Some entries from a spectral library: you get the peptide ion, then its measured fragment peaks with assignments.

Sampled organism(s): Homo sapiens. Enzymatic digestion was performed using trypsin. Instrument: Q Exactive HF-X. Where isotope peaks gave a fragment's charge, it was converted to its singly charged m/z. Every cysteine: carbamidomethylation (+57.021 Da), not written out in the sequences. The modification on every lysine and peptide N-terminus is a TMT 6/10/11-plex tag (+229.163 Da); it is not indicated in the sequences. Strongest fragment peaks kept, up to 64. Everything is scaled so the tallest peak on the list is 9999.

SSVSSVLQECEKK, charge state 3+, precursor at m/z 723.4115
m=101.07 h=180 <imm Q>
m=110.07 h=554
m=155.13 h=202
m=156.12 h=257
m=158.14 h=184
m=173.15 h=457
m=175.12 h=208
m=175.16 h=211
m=176.16 h=325
m=186.15 h=250
m=188.16 h=294
m=199.18 h=179
m=230.17 h=5117 <tag ion>
m=289.21 h=207 <a1+>
m=317.20 h=663 <b1+>
m=376.28 h=1211 <y1+>
m=404.24 h=699 <b2+>
m=433.30 h=168
m=475.31 h=354 <a3+>
m=503.30 h=533 <b3+>
m=540.34 h=168
m=578.42 h=209
m=590.34 h=501 <b4+>
m=638.35 h=175
m=659.36 h=403 <b5-H2O+>
m=677.37 h=1072 <b5+>
m=733.54 h=712 <y2+>
m=748.44 h=314 <a6+>
m=758.43 h=251 <b6-H2O+>
m=776.44 h=952 <b6+>
m=862.58 h=307 <y3+>
m=865.48 h=171
m=889.52 h=591 <b7+>
m=998.55 h=303
m=1017.58 h=228 <b8+>
m=1022.61 h=1121 <y4+>
m=1146.62 h=231 <b9+>
m=1151.65 h=611 <y5+>
m=1237.67 h=301
m=1262.69 h=236 <y6-NH3+>
m=1279.71 h=607 <y6+>
m=1287.76 h=225
m=1289.72 h=172
m=1392.79 h=761 <y7+>
m=1491.86 h=188 <y8+>
m=1508.80 h=179
m=1578.90 h=300 <y9+>
m=1665.93 h=593 <y10+>
m=1764.98 h=218
m=1782.93 h=226
m=1792.96 h=263 <b12+>
m=1810.97 h=310
m=1852.04 h=207 <y12+>
m=1853.97 h=498
m=1856.98 h=239
m=1859.99 h=227
m=1939.06 h=651
m=1993.08 h=933
m=1996.08 h=187
m=2011.10 h=4306
m=2014.11 h=2196
m=2150.21 h=959
m=2168.23 h=9999 <prec+>
m=2328.45 h=287
How sure: firm